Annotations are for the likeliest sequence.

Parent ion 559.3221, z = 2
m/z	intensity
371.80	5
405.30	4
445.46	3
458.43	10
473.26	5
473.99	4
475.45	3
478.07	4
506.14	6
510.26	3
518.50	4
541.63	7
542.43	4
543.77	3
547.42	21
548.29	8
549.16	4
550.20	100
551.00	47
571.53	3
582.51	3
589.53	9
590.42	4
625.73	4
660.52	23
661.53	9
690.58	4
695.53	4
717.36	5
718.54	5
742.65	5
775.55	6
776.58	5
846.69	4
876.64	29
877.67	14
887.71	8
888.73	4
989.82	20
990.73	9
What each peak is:
  547.42 y(4)
  660.52 y(5) +L
  775.55 y(6) +D
  876.64 y(7) +T
  989.82 y(8) +L
  458.43 b(4)
  571.53 b(5) +L
  550.20 p-H2O++
  548.29 y(4) isotope
  661.53 y(5) isotope
  877.67 y(7) isotope
  990.73 y(8) isotope
Putative peptide: KLTDLPQFR
ID confidence: 0.98
Close rivals: -
Molecular formula: C51H84N14O14
Mass error: +0.5 ppm
Matched intensity: 60%
Bond coverage: 5 of 8
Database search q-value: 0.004

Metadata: The sample was taken from Selaginella moellendorffii. Recorded for this sample: run type: fraction series; material: green tissue; extract: native protein extract, size exclusion chromatography; fraction: SEC fraction 06. The protein sample was treated with trypsin for digestion. The experiment used Orbitrap Fusion Lumos as its mass spectrometer. MS2 resolution: low (0.5 m/z tolerance).